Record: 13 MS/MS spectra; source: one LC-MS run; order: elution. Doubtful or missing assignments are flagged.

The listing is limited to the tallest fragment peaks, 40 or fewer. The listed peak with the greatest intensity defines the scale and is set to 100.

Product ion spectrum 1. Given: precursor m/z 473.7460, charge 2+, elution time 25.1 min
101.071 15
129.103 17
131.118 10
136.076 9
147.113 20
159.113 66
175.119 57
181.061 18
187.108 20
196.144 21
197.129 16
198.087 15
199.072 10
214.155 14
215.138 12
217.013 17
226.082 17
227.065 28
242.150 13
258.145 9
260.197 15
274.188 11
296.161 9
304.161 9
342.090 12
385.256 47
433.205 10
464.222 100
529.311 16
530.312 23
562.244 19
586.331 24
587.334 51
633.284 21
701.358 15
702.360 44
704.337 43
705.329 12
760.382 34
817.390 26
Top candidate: SVAVNAEEK
Posterior probability: 0.90
Alternative assignments: none
Mods: none
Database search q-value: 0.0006
Assigned peaks: [(159.113, "a2"), (760.382, "y7"), (187.108, "b2"), (147.113, "y1"), (129.103, "y1-H2O"), (258.145, "b3")]
Probably mixed in: QDDGGSPIR (2+, m/z 472.73): y1 175.119, y3 385.256, y5 529.311, y6 586.331, y7 701.358

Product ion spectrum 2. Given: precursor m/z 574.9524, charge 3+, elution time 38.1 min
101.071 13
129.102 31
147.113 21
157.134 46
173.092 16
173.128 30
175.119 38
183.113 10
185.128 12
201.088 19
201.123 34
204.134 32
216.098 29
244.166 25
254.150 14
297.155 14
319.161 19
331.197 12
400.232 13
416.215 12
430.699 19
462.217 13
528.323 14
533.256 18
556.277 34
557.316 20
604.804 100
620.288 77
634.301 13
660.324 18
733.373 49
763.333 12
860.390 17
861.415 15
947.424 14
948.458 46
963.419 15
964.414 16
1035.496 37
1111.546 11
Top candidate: GTLDQPPNQEDKPGAR
Posterior probability: 0.90
Alternative assignments: none
Mods: none
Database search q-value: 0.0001
Assigned peaks: [(604.804, "y11 2+"), (175.119, "y1"), (556.277, "y10 2+"), (244.166, "a3"), (660.324, "y12-NH3 2+"), (254.150, "b3-H2O"), (528.323, "y5"), (101.071, "imm Q"), (400.232, "y4"), (1111.546, "y10")]
Probably mixed in: LSSQISAGEEK (2+, m/z 574.79): y1 147.113, b2 201.123, b4 416.215, y4 462.217, y5 533.256, y6 620.288, y7 733.373, y9 948.458, y10 1035.496

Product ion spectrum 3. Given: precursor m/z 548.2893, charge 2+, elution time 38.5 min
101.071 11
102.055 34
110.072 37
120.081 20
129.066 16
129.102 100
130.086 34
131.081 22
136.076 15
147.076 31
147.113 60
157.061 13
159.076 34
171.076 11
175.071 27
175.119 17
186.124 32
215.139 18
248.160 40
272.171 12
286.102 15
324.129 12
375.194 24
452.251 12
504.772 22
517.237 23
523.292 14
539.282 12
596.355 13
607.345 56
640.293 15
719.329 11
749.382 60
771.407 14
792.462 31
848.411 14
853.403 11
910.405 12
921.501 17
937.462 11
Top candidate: KEM(+15.99)KDVTTK
Posterior probability: 0.60
Alternative assignments: TGKTEPSFTK (0.05)
The evidence is split between these peptides.
Assigned peaks, assuming the first: [(129.102, "y1-H2O"), (147.113, "y1"), (248.160, "y2"), (130.086, "y1-NH3"), (102.055, "imm E"), (848.411, "b7"), (539.282, "prec-H2O 2+")]

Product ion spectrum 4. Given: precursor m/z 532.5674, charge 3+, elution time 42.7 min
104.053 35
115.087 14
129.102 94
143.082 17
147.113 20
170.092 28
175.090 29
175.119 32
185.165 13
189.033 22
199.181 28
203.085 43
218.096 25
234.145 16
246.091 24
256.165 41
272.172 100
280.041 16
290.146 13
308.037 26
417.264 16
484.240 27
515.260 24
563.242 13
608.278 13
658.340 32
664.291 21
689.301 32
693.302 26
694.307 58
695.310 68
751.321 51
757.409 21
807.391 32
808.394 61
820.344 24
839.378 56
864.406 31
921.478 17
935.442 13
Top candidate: MESHPHTTC(+57.02)WPGR
Posterior probability: 0.60
Alternative assignments: none
Assigned peaks: [(104.053, "imm M"), (175.119, "y1"), (820.344, "b7")]

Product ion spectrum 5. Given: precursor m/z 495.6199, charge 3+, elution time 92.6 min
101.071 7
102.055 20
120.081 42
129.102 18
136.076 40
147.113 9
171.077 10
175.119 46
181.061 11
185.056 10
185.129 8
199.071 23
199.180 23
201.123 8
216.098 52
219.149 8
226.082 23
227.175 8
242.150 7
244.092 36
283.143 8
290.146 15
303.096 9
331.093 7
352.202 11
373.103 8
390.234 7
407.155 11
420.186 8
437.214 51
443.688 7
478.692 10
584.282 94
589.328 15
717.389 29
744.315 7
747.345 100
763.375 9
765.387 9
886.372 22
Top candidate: IQQLTALGAAQATAK
Posterior probability: 0.90
Alternative assignments: none
Mods: none
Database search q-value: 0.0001
Assigned peaks: [(717.389, "y8"), (129.102, "y1-H2O"), (589.328, "y6"), (352.202, "b3-H2O"), (147.113, "y1"), (201.123, "y2-NH3"), (242.150, "b2"), (101.071, "imm Q"), (390.234, "y4")]
Probably mixed in: NEYFFDR (2+, m/z 495.72): y1 175.119, b2 244.092, y2 290.146, b3 407.155, y3 437.214, y4 584.282, y5 747.345

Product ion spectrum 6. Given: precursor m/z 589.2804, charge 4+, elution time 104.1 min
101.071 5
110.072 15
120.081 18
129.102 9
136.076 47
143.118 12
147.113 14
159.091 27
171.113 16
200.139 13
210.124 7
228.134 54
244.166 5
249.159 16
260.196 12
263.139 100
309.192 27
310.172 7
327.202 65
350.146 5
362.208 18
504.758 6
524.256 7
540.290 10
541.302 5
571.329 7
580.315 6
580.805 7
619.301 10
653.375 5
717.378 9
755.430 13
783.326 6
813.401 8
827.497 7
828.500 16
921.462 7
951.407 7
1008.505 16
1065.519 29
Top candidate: YLSDLHASGDPAWQC(+57.02)IGAQHK
Posterior probability: 0.60
Alternative assignments: none
Assigned peaks: [(136.076, "imm Y"), (159.091, "imm W"), (249.159, "a2"), (110.072, "imm H"), (147.113, "y1"), (540.290, "y5"), (129.102, "y1-H2O"), (813.401, "y7"), (653.375, "y6"), (101.071, "imm Q")]
Probably mixed in: IGSGFDNIDIK (2+, m/z 589.81): b2 171.113, y2 260.196, y6 717.378, y8 921.462, y9 1008.505, y10 1065.519

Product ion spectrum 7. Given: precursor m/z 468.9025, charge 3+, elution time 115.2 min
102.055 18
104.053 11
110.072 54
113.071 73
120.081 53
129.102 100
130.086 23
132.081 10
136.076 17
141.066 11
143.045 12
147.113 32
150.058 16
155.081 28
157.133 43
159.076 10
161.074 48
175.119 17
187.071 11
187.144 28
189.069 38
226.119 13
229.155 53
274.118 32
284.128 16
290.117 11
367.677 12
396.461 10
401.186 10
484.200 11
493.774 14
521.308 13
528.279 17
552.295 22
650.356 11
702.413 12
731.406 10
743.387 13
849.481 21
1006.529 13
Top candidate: DWPGAFEEGLKR
Posterior probability: 0.90
Alternative assignments: none
Mods: none
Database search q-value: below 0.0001
Assigned peaks: [(120.081, "imm F"), (274.118, "a2"), (552.295, "y10 2+"), (102.055, "imm E"), (175.119, "y1"), (1006.529, "y9"), (731.406, "y6")]

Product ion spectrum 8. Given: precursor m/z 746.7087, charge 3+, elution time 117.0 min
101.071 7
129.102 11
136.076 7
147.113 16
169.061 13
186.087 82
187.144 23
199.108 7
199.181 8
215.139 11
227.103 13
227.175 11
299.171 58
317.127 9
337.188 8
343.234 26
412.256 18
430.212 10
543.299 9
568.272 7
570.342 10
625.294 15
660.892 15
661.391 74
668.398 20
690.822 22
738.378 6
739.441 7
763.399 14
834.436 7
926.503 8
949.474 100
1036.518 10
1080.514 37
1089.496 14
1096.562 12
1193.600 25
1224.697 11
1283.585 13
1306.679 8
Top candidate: TLTLNC(+57.02)VNPENENAPEVPVK
Posterior probability: 0.90
Alternative assignments: none
Mods: carbamidomethylation on C6
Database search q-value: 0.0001
Assigned peaks: [(343.234, "y3"), (187.144, "a2"), (668.398, "y6"), (147.113, "y1"), (1096.562, "y10"), (129.102, "y1-H2O"), (215.139, "b2"), (739.441, "y7")]
Probably mixed in: GQILMPNIGYGSNK (2+, m/z 746.39): b2 186.087, b3 299.171, b4 412.256, b5 543.299, y5 568.272, y6 625.294, y7 738.378, y9 949.474, y10 1080.514, y11 1193.600, y12 1306.679

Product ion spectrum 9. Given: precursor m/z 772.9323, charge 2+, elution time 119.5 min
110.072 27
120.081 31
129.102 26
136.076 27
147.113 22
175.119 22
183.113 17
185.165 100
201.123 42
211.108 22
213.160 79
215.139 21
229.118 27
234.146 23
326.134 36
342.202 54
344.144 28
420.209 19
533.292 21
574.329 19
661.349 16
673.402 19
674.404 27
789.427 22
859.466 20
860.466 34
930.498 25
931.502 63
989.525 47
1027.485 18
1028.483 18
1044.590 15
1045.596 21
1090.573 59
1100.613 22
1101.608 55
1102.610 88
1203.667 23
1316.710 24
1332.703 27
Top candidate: IVELTSQLQLADSK
Posterior probability: 0.99
Alternative assignments: none
Mods: none
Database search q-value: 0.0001
Assigned peaks: [(185.165, "a2"), (213.160, "b2"), (1090.573, "y10"), (342.202, "b3"), (989.525, "y9"), (1332.703, "y12"), (129.102, "y1-H2O"), (234.146, "y2"), (1203.667, "y11"), (147.113, "y1"), (533.292, "y5"), (420.209, "y4"), (661.349, "y6")]
Probably mixed in: EVDVGLAADVGTLQR (2+, m/z 771.91): y1 175.119, b2 229.118, b3 344.144, y5 574.329, y6 673.402, y8 859.466, y9 930.498, y11 1100.613

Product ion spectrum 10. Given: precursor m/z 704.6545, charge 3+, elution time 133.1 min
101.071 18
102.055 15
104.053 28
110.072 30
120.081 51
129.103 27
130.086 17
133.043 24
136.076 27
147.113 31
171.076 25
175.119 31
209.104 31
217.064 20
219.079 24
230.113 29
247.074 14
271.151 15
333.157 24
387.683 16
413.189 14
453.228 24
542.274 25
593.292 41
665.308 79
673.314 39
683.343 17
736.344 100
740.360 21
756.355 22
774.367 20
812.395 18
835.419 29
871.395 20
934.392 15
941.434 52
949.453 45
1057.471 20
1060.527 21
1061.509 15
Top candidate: HAVSFMTC(+57.02)TQNVAPDMFR
Posterior probability: 0.99
Alternative assignments: none
Mods: carbamidomethylation on C8
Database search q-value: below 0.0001
Assigned peaks: [(736.344, "y6"), (665.308, "y5"), (120.081, "imm F"), (949.453, "y8"), (673.314, "b6"), (209.104, "b2"), (175.119, "y1"), (110.072, "imm H"), (230.113, "internal-TQ"), (835.419, "y7"), (104.053, "imm M"), (542.274, "b5"), (453.228, "y3"), (333.157, "y5 2+"), (133.043, "imm C(cam)"), (219.079, "internal-DM-CO"), (756.355, "b7-H2O"), (774.367, "b7"), (101.071, "imm Q"), (387.683, "b7 2+"), (934.392, "b8"), (247.074, "internal-DM")]

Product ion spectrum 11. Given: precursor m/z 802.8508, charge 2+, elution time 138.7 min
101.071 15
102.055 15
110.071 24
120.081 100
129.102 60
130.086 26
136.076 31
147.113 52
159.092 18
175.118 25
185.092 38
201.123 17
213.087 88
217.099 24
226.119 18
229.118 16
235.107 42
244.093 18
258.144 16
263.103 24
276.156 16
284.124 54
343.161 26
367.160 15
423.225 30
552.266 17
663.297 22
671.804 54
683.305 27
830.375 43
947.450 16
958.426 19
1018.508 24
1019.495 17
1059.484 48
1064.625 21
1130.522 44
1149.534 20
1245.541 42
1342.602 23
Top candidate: FDPDATQFMEFEK
Posterior probability: 0.99
Alternative assignments: none
Mods: none
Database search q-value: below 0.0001
Assigned peaks: [(120.081, "imm F"), (213.087, "internal-DP"), (129.102, "y1-H2O"), (671.804, "y11 2+"), (284.124, "internal-PDA"), (147.113, "y1"), (1059.484, "y8"), (1130.522, "y9"), (830.375, "y6"), (1245.541, "y10"), (235.107, "a2"), (185.092, "internal-DP-CO"), (423.225, "y3"), (683.305, "y5"), (130.086, "y1-NH3"), (263.103, "b2"), (1342.602, "y11"), (663.297, "y11-NH3 2+"), (958.426, "y7"), (552.266, "y4"), (258.144, "y2-H2O"), (276.156, "y2"), (101.071, "imm Q"), (102.055, "imm E")]

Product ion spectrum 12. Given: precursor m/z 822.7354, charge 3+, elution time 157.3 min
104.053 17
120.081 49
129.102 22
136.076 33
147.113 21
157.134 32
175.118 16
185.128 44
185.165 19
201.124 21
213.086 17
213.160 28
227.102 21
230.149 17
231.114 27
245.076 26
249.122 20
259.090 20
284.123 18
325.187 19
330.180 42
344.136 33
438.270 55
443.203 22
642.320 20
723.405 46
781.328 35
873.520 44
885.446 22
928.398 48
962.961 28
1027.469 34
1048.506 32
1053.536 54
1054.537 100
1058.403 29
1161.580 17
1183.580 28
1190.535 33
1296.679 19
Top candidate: LAEEVPMDVASYLYTGDSHQLK
Posterior probability: 0.90
Alternative assignments: none
Mods: none
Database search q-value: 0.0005
Assigned peaks: [(185.128, "b2"), (136.076, "imm Y"), (157.134, "a2"), (1048.506, "y9"), (962.961, "y17 2+"), (885.446, "y8"), (129.102, "y1-H2O"), (147.113, "y1"), (104.053, "imm M"), (1161.580, "y10")]

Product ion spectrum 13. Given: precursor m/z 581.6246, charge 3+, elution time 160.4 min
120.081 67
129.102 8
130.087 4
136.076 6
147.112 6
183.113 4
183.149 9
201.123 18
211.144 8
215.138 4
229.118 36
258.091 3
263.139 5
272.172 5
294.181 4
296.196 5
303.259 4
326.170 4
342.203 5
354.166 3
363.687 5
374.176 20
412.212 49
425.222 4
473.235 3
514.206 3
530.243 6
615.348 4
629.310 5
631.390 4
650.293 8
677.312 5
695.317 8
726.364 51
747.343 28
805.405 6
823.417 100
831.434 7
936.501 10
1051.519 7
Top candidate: LPVGFTFSFPC(+57.02)QQSK
Posterior probability: 0.90
Alternative assignments: none
Mods: carbamidomethylation on C11
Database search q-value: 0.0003
Assigned peaks: [(120.081, "imm F"), (747.343, "y6"), (374.176, "y6 2+"), (183.149, "a2"), (129.102, "y1-H2O"), (211.144, "b2"), (650.293, "y5"), (831.434, "b8-H2O"), (147.112, "y1"), (615.348, "b6"), (130.087, "y1-NH3"), (473.235, "y4-NH3"), (514.206, "internal-PC(+57.02)QQ")]

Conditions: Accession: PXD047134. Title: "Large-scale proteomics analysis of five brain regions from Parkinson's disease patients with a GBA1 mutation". Sample from Homo sapiens. Digestion was done with trypsin. Instrument: Q Exactive HF, HCD.